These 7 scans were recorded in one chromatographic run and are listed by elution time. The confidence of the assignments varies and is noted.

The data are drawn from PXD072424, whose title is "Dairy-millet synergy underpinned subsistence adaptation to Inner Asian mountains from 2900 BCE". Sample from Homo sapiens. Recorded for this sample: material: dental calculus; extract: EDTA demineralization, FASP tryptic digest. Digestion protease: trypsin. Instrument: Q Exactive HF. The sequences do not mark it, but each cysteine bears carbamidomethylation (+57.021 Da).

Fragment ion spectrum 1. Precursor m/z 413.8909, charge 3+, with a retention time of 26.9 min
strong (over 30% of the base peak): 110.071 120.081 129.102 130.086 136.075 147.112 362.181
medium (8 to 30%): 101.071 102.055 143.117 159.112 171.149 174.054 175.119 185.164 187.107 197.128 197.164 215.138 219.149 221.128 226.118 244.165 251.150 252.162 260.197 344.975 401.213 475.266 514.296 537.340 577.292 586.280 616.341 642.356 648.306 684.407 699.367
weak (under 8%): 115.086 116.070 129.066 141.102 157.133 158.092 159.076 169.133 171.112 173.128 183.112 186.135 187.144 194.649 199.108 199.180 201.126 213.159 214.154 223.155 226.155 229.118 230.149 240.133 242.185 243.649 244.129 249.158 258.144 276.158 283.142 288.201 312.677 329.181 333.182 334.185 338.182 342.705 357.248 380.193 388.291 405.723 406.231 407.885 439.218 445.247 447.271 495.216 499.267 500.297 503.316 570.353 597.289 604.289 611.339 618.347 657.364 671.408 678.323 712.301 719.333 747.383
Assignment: EIHLEN[Deamidated]N[Deamidated]KLK
Posterior probability: 0.99
Fragment annotation: y1 +K (147.112) | y2 +L (260.197) | y3 +K (388.291) | y3++ (194.649) | y4 +N[Deamidated] (503.316) | y4++ (252.162) | y5 +N[Deamidated] (618.347) | y6 +E (747.383) | y8++ +HL (499.267) | y8+++ (333.182) | b3 +EIH (380.193) | y1-H2O (129.102) | y1-NH3 (130.086) | y2-H2O (242.185) | y3-NH3++ (186.135) | y4-NH3++ (243.649) | b3-H2O (362.181) | b4-H2O (475.266) | b6-H2O (719.333) | a1 (102.055) | a2 (215.138) | prec-H2O+++ (407.885) | internal HLEN[Deamidated] (495.216) | imm H (110.071)

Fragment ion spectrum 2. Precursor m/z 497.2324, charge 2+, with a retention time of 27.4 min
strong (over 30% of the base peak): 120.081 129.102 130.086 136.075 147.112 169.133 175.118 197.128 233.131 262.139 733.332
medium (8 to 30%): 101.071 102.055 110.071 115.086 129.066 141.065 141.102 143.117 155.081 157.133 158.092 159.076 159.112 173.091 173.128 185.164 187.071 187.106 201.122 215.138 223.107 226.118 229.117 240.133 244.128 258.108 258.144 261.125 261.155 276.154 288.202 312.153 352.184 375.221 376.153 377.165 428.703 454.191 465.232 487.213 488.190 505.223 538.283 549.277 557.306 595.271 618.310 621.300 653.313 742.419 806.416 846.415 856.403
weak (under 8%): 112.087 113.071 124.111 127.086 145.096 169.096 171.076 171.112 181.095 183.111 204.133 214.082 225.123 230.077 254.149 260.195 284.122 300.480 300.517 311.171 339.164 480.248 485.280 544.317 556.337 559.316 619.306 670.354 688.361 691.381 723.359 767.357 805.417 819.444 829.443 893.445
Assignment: M[Oxidation]LDLQN[Deamidated]N[Deamidated]K
Posterior probability: 0.99
Fragment annotation: y1 +K (147.112) | y2 +N[Deamidated] (262.139) | y3 +N[Deamidated] (377.165) | y4 +Q (505.223) | y5 +L (618.310) | y6 +D (733.332) | y7 +L (846.415) | b2 +M[Oxidation]L (261.125) | b3 +D (376.153) | y1-H2O (129.102) | y1-NH3 (130.086) | y2-H2O (244.128) | y4-H2O (487.213) | b2-CH4SO (197.128) | b3-CH4SO (312.153) | a2 (233.131) | prec-CH4SO++ (465.232) | imm Q (101.071)

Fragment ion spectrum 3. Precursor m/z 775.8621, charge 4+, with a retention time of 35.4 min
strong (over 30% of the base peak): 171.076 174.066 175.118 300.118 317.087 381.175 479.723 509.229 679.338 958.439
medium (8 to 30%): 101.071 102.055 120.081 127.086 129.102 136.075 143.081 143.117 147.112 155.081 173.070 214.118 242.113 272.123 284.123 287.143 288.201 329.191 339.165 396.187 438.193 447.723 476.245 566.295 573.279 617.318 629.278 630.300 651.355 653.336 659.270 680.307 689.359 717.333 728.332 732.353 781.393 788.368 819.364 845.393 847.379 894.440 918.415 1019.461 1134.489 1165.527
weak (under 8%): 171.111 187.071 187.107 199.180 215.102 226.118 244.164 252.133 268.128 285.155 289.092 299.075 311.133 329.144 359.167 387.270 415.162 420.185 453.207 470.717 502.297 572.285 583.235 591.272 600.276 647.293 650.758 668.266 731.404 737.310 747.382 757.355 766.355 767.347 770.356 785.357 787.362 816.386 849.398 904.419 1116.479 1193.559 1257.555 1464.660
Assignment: GLP[Oxidation]GPP[Oxidation]GAPGP[Oxidation]QGFQGPPGEP[Oxidation]GEP[Oxidation]GASGPM[Oxidation]GPR
Posterior probability: 0.25
Other candidates: GLP[Oxidation]GP[Oxidation]PGAP[Oxidation]GPQGFQGPPGEP[Oxidation]GEP[Oxidation]GASGPM[Oxidation]GPR 0.10; anything else 0.65
The doubt is over which residue is modified.
Fragment annotation, taking the likeliest candidate: y1 +R (175.118) | y3 +GP (329.191) | y5 +PM[Oxidation] (573.279) | y5++ (287.143) | y6 +G (630.300) | y7 +S (717.333) | y7++ (359.167) | y8 +A (788.368) | y9 +G (845.393) | y10 +P[Oxidation] (958.439) | y10++ (479.723) | y13 +P[Oxidation]GE (1257.555) | y13++ (629.278) | y17++ (819.364) | y23++ (1134.489) | b2 +GL (171.111) | b8 (679.338) | y7-CH4SO (653.336) | y8-H2O (770.356) | y9-CH4SO (781.393) | y10-CH4SO (894.440) | y10-CH4SO++ (447.723) | y10-H2O++ (470.717) | y17-CH4SO++ (787.362) | a2 (143.117) | internal GAP (226.118) | internal P[Oxidation]GA (242.113) | internal GPP (252.133) | internal P[Oxidation]GP (268.128) | internal PGE (284.123) | internal GEP[Oxidation] (300.118) | internal P[Oxidation]GAS (329.144) | internal PP[Oxidation]GA (339.165) | internal P[Oxidation]GPP[Oxidation] (381.175) | internal PGP[Oxidation]Q (396.187) | internal PGP[Oxidation]QG (453.207) | internal PGEP[Oxidation]GE (583.235) | internal PGP[Oxidation]QGF (600.276) | imm Q (101.071) | imm E (102.055) | imm F (120.081)

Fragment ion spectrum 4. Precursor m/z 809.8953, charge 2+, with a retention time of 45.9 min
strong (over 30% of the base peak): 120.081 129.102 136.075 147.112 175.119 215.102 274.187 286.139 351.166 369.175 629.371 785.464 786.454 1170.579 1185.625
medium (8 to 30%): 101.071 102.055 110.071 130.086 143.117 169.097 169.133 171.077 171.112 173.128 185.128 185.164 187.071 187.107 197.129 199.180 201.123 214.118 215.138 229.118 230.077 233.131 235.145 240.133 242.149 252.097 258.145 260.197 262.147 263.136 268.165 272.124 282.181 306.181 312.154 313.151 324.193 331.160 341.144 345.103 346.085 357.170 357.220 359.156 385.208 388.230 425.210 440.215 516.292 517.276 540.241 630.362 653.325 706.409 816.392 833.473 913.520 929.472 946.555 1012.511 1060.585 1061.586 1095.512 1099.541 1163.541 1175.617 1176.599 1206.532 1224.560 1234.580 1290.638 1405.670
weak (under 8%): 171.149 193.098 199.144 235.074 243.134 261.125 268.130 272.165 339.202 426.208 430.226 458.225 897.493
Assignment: GGVN[Deamidated]DN[Deamidated]FQGVLQNVR
Posterior probability: 0.98
Fragment annotation: y1 +R (175.119) | y2 +V (274.187) | y3 +N (388.230) | y4 +Q (516.292) | y5 +L (629.371) | y7 +GV (785.464) | y8 +Q (913.520) | y9 +F (1060.585) | y10 +N[Deamidated] (1175.617) | y11 +D (1290.638) | y12 +N[Deamidated] (1405.670) | b3 +GGV (214.118) | imm Q (101.071) | imm F (120.081) | y9 M+1 (1061.586)

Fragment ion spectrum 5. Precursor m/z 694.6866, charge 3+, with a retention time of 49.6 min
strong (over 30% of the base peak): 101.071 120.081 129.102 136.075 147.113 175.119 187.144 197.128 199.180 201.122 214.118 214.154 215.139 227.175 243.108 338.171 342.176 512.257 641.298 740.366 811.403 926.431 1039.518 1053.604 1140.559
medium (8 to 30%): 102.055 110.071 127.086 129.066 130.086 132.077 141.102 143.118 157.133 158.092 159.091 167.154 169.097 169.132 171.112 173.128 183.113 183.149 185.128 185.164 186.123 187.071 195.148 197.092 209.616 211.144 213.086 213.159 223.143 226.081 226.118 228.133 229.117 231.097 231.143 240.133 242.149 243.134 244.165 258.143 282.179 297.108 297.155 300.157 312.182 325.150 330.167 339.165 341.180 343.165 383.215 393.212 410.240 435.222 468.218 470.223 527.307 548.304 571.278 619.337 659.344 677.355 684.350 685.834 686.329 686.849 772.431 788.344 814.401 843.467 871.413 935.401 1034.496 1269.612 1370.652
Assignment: NLNLN[Deamidated]DESQHGLLMQ[Deamidated]LLK
Posterior probability: 0.25
Other candidates: NLNLNDESQ[Deamidated]HGLLMQ[Deamidated]LLK 0.20; anything else 0.55
The doubt is over which residue is modified.
Fragment annotation, taking the likeliest candidate: y1 +K (147.113) | y3++ +LL (187.144) | y9 (1053.604) | y9++ (527.307) | y14++ (814.401) | b2 +NL (228.133) | b3 +N (342.176) | y1-H2O (129.102) | y1-NH3 (130.086) | b3-NH3 (325.150) | imm Q (101.071) | imm E (102.055) | imm H (110.071)

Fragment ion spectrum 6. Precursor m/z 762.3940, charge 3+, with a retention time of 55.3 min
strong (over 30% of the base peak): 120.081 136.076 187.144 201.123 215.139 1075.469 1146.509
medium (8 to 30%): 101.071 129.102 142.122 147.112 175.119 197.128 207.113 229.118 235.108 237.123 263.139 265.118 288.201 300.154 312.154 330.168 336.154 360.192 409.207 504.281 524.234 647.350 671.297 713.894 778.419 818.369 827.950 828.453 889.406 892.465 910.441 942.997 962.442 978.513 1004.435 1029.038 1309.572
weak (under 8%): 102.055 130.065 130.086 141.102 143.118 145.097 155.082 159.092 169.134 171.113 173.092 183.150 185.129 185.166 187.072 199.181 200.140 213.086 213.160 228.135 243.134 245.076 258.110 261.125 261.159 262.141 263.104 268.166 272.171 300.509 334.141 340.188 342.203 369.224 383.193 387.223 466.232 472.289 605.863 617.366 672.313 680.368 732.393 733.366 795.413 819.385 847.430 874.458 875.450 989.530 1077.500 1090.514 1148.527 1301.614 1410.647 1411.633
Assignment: DLTATEVQ[Deamidated]SETALLTWRPPR
Posterior probability: 0.99
Fragment annotation: y1 +R (175.119) | y2 +P (272.171) | y3 +P (369.224) | y10++ (605.863) | y12++ +SE (713.894) | y13++ +Q[Deamidated] (778.419) | y14++ +V (827.950) | y15++ +E (892.465) | y16++ +T (942.997) | y17++ +A (978.513) | y18++ +T (1029.038) | b2 +DL (229.118) | b3 +T (330.168) | b10 (1075.469) | b3-H2O (312.154) | b4-H2O (383.193) | a2 (201.123) | internal LTAT (387.223) | imm E (102.055) | imm W (159.092) | y14++ M+1 (828.453)

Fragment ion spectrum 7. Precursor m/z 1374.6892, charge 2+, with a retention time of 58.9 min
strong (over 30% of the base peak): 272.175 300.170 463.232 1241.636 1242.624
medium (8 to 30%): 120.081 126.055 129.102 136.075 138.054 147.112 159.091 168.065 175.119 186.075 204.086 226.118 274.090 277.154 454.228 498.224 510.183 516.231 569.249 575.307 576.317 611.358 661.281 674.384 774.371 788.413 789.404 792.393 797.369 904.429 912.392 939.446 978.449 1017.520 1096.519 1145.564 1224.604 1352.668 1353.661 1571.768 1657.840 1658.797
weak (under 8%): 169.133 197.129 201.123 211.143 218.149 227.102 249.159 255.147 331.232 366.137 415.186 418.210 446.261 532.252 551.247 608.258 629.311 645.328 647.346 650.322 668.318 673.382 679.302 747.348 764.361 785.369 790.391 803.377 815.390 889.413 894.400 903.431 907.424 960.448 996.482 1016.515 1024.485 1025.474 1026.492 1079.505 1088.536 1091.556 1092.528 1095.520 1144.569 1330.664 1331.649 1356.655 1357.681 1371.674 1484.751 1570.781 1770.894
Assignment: WLYLSEN[Deamidated]ALSSLQPGALDDVEN[Deamidated]LAK
Posterior probability: 0.90
Fragment annotation: y1 +K (147.112) | y2 +A (218.149) | y3 +L (331.232) | y4 +N[Deamidated] (446.261) | y5 +E (575.307) | y6 +V (674.384) | y7 +D (789.404) | y8 +D (904.429) | y9 +L (1017.520) | y10 +A (1088.536) | y11 +G (1145.564) | y12 +P (1242.624) | y15 +SLQ (1570.781) | y16 +S (1657.840) | y17 +L (1770.894) | b2 +WL (300.170) | b3 +Y (463.232) | b4 +L (576.317) | b6 +SE (792.393) | b7 +N[Deamidated] (907.424) | b8 +A (978.449) | b9 +L (1091.556) | y1-H2O (129.102) | y2-NH3 (201.123) | y12-H2O (1224.604) | y13-H2O (1352.668) | y13-NH3 (1353.661) | b5-H2O (645.328) | b6-H2O (774.371) | b7-H2O (889.413) | b8-H2O (960.448) | a2 (272.175) | internal QP (226.118) | internal LY-CO (249.159) | internal LY (277.154) | internal PGALD (454.228) | imm Y (136.075) | imm W (159.091)